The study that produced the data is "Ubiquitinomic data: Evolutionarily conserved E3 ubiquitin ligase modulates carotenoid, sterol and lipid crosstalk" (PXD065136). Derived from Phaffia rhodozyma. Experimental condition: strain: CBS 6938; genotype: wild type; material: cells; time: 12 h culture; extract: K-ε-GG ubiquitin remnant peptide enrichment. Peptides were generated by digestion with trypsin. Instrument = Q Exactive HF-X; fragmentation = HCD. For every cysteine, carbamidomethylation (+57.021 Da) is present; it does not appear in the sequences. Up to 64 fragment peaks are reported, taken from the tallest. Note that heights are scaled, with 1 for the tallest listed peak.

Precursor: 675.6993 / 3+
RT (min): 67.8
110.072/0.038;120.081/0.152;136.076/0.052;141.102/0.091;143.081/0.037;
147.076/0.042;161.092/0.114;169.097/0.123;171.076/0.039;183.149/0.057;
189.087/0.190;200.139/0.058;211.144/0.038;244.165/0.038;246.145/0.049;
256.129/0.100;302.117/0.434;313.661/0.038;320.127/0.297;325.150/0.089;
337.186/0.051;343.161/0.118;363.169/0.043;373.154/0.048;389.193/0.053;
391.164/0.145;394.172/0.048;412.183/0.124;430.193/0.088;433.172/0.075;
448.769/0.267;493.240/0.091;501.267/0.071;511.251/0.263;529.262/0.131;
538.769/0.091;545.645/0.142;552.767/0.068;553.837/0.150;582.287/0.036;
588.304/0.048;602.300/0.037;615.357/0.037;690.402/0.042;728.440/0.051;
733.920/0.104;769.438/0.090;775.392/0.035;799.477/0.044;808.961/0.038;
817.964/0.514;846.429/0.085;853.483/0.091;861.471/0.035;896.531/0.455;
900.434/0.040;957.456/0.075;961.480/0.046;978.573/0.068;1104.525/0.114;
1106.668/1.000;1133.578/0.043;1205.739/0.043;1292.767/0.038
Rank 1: TSMAPASSSVPLPALNRPTK
ID confidence: very high
Mods: none
Monoisotopic mass: 2024.0725 Da
Error: +1.8 ppm
Matched intensity: 68%
Bonds covered: 13 of 19
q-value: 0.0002
Species: Phaffia rhodozyma
Observed mass: 2024.076 Da
Order not fixed by the main ion series: T1-S2, P11-L12, N16-K20
Labelled peaks:
110.072/0.038 unassigned;120.081/0.152 unassigned;136.076/0.052 unassigned;141.102/0.091 internal-AP-CO;143.081/0.037 unassigned;
147.076/0.042 unassigned;161.092/0.114 a(2)+;169.097/0.123 internal-AP;171.076/0.039 b(2)-H2O+;183.149/0.057 internal-PL-CO;
189.087/0.190 b(2)+;200.139/0.058 unassigned;211.144/0.038 internal-PL;244.165/0.038 unassigned;246.145/0.049 unassigned;
256.129/0.100 internal-PAS;302.117/0.434 b(3)-H2O+;313.661/0.038 unassigned;320.127/0.297 b(3)+;325.150/0.089 unassigned;
337.186/0.051 unassigned;343.161/0.118 internal-PASS;363.169/0.043 a(4)+;373.154/0.048 b(4)-H2O+;389.193/0.053 unassigned;
391.164/0.145 b(4)+;394.172/0.048 unassigned;412.183/0.124 unassigned;430.193/0.088 internal-PASSS;433.172/0.075 unassigned;
448.769/0.267 y(8)++;493.240/0.091 unassigned;501.267/0.071 unassigned;511.251/0.263 unassigned;529.262/0.131 internal-PASSSV;
538.769/0.091 unassigned;545.645/0.142 unassigned;552.767/0.068 unassigned;553.837/0.150 y(10)++;582.287/0.036 unassigned;
588.304/0.048 unassigned;602.300/0.037 unassigned;615.357/0.037 y(5)+;690.402/0.042 y(13)++;728.440/0.051 y(6)+;
733.920/0.104 y(14)++;769.438/0.090 y(15)++;775.392/0.035 unassigned;799.477/0.044 y(7)+;808.961/0.038 y(16)-H2O++;
817.964/0.514 y(16)++;846.429/0.085 unassigned;853.483/0.091 y(17)++;861.471/0.035 unassigned;896.531/0.455 y(8)+;
900.434/0.040 unassigned;957.456/0.075 unassigned;961.480/0.046 unassigned;978.573/0.068 unassigned;1104.525/0.114 unassigned;
1106.668/1.000 y(10)+;1133.578/0.043 unassigned;1205.739/0.043 y(11)+;1292.767/0.038 y(12)+